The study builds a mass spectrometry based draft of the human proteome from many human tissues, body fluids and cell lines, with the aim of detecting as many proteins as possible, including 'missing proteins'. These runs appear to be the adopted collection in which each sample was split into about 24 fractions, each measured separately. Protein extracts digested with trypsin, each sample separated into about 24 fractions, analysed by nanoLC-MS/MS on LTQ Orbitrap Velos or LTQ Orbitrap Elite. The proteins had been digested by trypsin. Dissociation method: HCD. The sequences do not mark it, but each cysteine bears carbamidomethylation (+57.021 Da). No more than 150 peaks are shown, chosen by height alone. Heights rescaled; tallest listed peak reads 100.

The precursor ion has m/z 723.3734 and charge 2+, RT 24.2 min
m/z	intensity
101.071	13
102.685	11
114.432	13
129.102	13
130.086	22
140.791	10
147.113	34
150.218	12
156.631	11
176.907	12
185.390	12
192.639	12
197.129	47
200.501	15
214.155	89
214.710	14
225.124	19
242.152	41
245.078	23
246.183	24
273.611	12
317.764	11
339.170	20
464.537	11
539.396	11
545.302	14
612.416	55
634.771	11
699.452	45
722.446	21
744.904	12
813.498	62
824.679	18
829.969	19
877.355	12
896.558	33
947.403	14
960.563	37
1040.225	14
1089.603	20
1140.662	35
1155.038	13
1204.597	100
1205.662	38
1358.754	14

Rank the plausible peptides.
QLDEM[Oxidation]NSPRIVK
Assignment confidence: confident, 99%

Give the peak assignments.
101.07  a1+
129.10  y1-H2O+
130.09  y1-NH3+
147.11  y1+
214.16  a2+
225.12  b2-NH3+
242.15  b2+
245.08  DE internal
246.18  y2+
339.17  b3-H2O+
612.42  y5+
699.45  y6+
813.50  y7+
1204.60  y10+

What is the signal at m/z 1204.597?
What appears at m/z 1204.597 is y10+, namely the last 10 residues (DEMNSPRIVK), charge 1+.

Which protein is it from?
Sulfotransferase 1E1 (SULT1E1, P49888), residues 94 to 105.

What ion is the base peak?
Ion: y10+. m/z: 1204.597. Corresponds to the last 10 residues (DEMNSPRIVK), charge 1+.